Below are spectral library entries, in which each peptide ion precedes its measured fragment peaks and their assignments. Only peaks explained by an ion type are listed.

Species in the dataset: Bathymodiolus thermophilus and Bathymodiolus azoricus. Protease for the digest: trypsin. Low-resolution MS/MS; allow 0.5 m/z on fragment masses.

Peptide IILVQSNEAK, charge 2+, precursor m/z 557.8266
199.25 (18) (a2) / 218.24 (5) (y2) / 227.29 (18) (b2) / 312.29 (5) (a3)
340.50 (28) (b3) / 439.49 (31) (b4) / 440.64 (8) (b4 isotope) / 444.83 (61) (y8^2+)
461.33 (12) (y4) / 548.29 (64) (y5) / 567.48 (8) (b5) / 676.49 (58) (y6)
775.50 (59) (y7) / 776.52 (19) (y7 isotope) / 888.51 (100) (y8) / 889.44 (43) (y8 isotope)
897.58 (13) (b8)
Confidence in the match: 0.99

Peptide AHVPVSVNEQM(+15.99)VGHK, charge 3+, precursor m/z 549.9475
209.16 (18) (b2) / 308.30 (23) (b3) / 531.30 (48) (b10^2+) / 572.92 (5) (y10^2+)
671.10 (100) (y12^2+) / 672.45 (13) (b7-H2O) / 690.47 (11) (b7) / 691.50 (6) (b7 isotope)
720.59 (56) (y13^2+)
Confidence in the match: 0.99

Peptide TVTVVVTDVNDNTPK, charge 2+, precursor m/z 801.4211
383.38 (12) (b4-H2O) / 401.36 (9) (b4) / 441.15 (7) (y4-H2O) / 482.35 (20) (b5-H2O)
581.39 (13) (b6-H2O) / 599.50 (12) (b6) / 601.35 (10) (y11^2+) / 682.42 (9) (b7-H2O)
688.34 (17) (y6) / 700.58 (8) (b7) / 701.52 (9) (y13^2+) / 787.42 (13) (y7)
792.61 (100) (precursor-H2O^2+) / 885.50 (13) (y8-NH3) / 886.50 (9) (y8-NH3 isotope) / 902.54 (27) (y8)
903.37 (15) (y8 isotope) / 914.57 (8) (b9) / 1003.55 (41) (y9) / 1004.51 (12) (y9 isotope)
1102.49 (38) (y10) / 1103.49 (23) (y10 isotope) / 1201.73 (16) (y11) / 1202.72 (12) (y11 isotope)
1257.76 (9) (b12) / 1358.74 (14) (b13)
Confidence in the match: 0.99

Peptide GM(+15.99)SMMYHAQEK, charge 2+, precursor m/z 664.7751
404.33 (38) (y3) / 475.39 (51) (y4) / 562.82 (79) (y9^2+) / 612.45 (75) (y5)
655.97 (100) (precursor-H2O^2+) / 699.38 (24) (b6-H2O) / 775.48 (68) (y6) / 776.43 (16) (y6 isotope)
854.41 (33) (b7) / 855.32 (22) (b7 isotope) / 906.48 (66) (y7) / 1053.51 (22) (b9)
1054.54 (14) (b9 isotope) / 1124.53 (27) (y9)
Confidence in the match: 0.99

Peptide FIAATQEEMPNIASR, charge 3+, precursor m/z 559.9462
261.32 (5) (b2) / 262.28 (8) (y2) / 329.40 (81) (y6^2+) / 333.30 (20) (y3)
395.00 (22) (y7^2+) / 403.43 (9) (b4) / 446.01 (35) (b8^2+) / 511.11 (20) (b9^2+)
542.43 (25) (y5-H2O) / 551.09 (47) (b10-H2O^2+) / 632.48 (6) (b6) / 638.38 (9) (y11^2+)
657.44 (100) (y6) / 658.50 (35) (y6 isotope) / 673.72 (29) (b12^2+ or y12^2+) / 709.56 (41) (y13^2+)
761.51 (7) (b7) / 788.46 (19) (y7) / 890.50 (72) (b8) / 891.49 (28) (b8 isotope)
1003.50 (4) (b9-H2O) / 1004.50 (6) (b9-NH3) / 1021.49 (34) (b9) / 1022.57 (16) (b9 isotope)
Confidence in the match: 0.99